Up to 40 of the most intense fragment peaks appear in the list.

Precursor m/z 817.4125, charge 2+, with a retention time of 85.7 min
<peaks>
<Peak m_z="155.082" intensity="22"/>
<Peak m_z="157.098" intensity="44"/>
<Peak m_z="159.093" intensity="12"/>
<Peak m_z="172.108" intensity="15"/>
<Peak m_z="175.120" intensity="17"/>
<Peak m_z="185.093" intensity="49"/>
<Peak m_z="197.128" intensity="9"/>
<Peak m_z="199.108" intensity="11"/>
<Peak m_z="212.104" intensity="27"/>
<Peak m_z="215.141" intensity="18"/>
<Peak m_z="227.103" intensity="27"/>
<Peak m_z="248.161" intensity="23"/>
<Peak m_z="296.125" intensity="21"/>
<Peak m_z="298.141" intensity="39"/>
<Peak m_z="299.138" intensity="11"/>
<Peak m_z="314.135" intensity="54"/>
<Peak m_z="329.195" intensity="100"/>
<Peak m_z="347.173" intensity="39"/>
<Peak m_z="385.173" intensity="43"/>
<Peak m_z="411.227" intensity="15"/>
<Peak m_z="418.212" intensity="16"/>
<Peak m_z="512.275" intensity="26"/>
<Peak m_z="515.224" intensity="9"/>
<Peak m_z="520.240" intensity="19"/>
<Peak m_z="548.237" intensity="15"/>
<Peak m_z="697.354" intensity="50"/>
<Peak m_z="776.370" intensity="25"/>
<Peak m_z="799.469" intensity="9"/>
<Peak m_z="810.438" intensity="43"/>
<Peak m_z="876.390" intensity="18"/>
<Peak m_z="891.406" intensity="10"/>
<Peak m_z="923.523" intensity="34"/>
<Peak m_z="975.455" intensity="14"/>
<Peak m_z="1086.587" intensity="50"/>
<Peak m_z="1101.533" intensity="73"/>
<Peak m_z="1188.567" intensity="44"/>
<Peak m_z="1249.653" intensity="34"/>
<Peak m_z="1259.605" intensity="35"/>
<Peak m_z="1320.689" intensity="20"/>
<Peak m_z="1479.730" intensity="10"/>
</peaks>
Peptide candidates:
1. SPEAYYLLGQTYTK - 99%
Theoretical neutral mass: 1632.8035 Da
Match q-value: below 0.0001
From protein: E3 SUMO-protein ligase RanBP2 (A0A8R2M252)
Taxon: Bombyx mori
Neutral mass: 1632.810 Da
Peaks accounted for:
m/z 248.161: y(2)
m/z 411.227: y(3)
m/z 512.275: y(4)
m/z 697.354: y(6)
m/z 810.438: y(7)
m/z 923.523: y(8)
m/z 1086.587: y(9)
m/z 1249.653: y(10)
m/z 1320.689: y(11)
m/z 185.093: b(2)
m/z 314.135: b(3)
m/z 385.173: b(4)
m/z 548.237: b(5)
m/z 296.125: b(3)-H2O
m/z 157.098: a(2)
m/z 520.240: a(5)
m/z 199.108: internal-PE-CO
m/z 227.103: internal-PE
m/z 298.141: internal-PEA

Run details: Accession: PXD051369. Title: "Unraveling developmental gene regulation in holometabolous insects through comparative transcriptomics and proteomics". Organism of origin: Bombyx mori. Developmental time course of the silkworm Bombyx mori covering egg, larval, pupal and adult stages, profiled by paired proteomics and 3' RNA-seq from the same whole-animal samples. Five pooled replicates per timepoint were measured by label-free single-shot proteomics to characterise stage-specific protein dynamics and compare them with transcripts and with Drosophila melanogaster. Recorded for this sample: material: whole animal; time: pupa, day 3 post-pupation; stage: pupa. The protease here was trypsin. Mass spectrometer: Orbitrap Exploris 480. Fragmentation method: HCD.